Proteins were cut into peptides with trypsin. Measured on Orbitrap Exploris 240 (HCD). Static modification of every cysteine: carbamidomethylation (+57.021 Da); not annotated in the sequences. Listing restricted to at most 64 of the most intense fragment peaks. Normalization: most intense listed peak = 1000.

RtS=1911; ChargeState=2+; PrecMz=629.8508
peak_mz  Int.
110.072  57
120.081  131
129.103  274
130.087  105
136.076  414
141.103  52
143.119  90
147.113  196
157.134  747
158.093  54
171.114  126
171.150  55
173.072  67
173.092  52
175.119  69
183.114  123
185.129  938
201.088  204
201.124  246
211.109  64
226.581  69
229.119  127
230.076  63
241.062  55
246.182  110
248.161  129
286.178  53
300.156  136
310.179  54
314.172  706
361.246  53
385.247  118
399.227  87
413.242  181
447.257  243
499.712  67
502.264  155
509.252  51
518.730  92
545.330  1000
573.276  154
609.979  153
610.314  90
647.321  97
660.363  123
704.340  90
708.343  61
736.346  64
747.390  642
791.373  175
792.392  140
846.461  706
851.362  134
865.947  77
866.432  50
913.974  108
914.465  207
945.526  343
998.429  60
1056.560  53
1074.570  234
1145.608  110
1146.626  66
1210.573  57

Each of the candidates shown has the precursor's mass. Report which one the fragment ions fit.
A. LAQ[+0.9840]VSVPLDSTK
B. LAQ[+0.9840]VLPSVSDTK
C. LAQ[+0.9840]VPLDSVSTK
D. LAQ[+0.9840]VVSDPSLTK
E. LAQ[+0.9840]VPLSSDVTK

(D)
Matches (b and y ions) = 10 for A, 9 for B, 9 for C, 13 for D and 9 for E.

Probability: 99%
Labelled peaks: 129.10 [y1-H2O+] | 130.09 [y1-NH3+] | 147.11 [y1+] | 157.13 [a2+] | 173.09 [int(AQ[+0.9840]-CO)] | 183.11 [int(SL-H2O)] | 185.13 [b2+] | 201.09 [int(AQ[+0.9840])] | 201.12 [int(SL)] | 229.12 [int(Q[+0.9840]V)] | 248.16 [y2+] | 286.18 [a3+] | 300.16 [int(AQ[+0.9840]V)] | 314.17 [b3+] | 361.25 [y3+] | 385.25 [a4+] | 399.23 [int(AQ[+0.9840]VV)] | 413.24 [b4+] | 545.33 [y5+] | 660.36 [y6+] | 747.39 [y7+] | 846.46 [y8+] | 945.53 [y9+] | 1056.56 [y10-H2O+] | 1074.57 [y10+] | 1145.61 [y11+]